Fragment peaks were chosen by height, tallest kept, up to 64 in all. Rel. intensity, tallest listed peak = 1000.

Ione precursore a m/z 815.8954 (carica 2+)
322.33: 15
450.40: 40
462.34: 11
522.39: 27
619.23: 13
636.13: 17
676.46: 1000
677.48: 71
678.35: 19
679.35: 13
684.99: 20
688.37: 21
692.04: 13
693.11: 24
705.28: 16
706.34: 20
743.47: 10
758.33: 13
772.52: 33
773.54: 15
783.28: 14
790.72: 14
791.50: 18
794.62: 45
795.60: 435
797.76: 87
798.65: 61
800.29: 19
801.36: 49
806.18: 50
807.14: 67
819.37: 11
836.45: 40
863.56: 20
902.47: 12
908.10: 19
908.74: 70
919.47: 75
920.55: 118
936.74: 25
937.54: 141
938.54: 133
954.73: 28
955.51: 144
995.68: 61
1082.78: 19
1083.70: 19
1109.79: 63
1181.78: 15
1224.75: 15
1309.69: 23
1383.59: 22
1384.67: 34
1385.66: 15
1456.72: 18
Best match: FDGSDNSILPEGAFR(+6.02)
Est. probability: 75%
Measured neutral mass: 1629.776 Da
Annotated peaks: {"y7": 795.60, "y8": 908.74, "p-H2O 2+": 807.14, "y10": 1109.79, "y9": 995.68, "b8": 836.45, "b5": 522.39, "b7-NH3": 706.34, "y13 2+": 684.99}

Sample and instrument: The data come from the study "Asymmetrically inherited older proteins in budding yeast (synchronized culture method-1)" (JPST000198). The sample was taken from Saccharomyces cerevisiae. Protease: trypsin. The measurements were made on LTQ Orbitrap. The fragment scans are low resolution (about ±0.5 m/z).